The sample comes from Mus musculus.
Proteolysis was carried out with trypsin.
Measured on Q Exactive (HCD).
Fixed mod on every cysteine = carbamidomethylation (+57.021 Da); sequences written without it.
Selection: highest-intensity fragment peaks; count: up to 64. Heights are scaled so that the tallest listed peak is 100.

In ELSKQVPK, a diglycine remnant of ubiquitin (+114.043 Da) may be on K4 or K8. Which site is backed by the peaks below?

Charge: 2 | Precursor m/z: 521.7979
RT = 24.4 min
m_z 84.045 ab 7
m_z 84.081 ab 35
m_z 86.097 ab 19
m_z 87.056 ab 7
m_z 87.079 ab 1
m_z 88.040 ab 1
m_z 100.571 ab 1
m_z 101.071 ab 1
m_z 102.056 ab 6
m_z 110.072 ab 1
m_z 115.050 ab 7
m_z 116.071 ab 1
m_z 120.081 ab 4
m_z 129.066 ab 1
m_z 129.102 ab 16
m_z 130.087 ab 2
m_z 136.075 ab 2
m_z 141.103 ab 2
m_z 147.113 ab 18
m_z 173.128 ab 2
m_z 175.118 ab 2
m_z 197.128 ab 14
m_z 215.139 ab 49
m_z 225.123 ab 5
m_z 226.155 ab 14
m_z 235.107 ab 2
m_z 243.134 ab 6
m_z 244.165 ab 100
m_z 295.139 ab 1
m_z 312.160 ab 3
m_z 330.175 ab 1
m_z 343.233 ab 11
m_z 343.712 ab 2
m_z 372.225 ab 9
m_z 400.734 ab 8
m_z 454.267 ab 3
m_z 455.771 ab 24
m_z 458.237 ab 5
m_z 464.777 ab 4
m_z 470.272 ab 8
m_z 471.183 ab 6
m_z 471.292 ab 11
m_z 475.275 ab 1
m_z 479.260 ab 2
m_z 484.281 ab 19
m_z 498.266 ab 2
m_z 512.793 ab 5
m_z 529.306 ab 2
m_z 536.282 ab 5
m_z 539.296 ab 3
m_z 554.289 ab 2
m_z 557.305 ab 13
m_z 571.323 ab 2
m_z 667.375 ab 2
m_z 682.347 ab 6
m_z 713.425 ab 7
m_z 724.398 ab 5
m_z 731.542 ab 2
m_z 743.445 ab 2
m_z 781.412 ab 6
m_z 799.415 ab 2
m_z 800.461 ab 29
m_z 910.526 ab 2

The modified residue is K4: ELSK[GG]QVPK. Modification at K4 explains y1 at 147.113, y2 at 244.165 and y3 at 343.233; modification at K8 does not.

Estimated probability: 99%
Marked peaks: 244.165 y2, 215.139 a2, 84.081 Imm-K-17, 800.461 y6, 86.097 Imm-L/I, 147.113 y1, 129.102 y1-18, 197.128 internal VP, 226.155 y2-18, 557.305 internal SK[GG]QV, 343.233 y3, 471.292 y4, 400.734 y6^2, 470.272 internal K[GG]QV, 84.045 Imm-E-18, 713.425 y5, 243.134 b2, 102.056 a1, 781.412 b6-18, 682.347 b5-18, 225.123 b2-18, 512.793 prec-18^2, 458.237 internal SK[GG]Q, 454.267 y4-17, 130.087 y1-17, 554.289 b4-18, 571.323 internal LSK[GG]Q, 330.175 internal SK[GG], 101.071 Imm-Q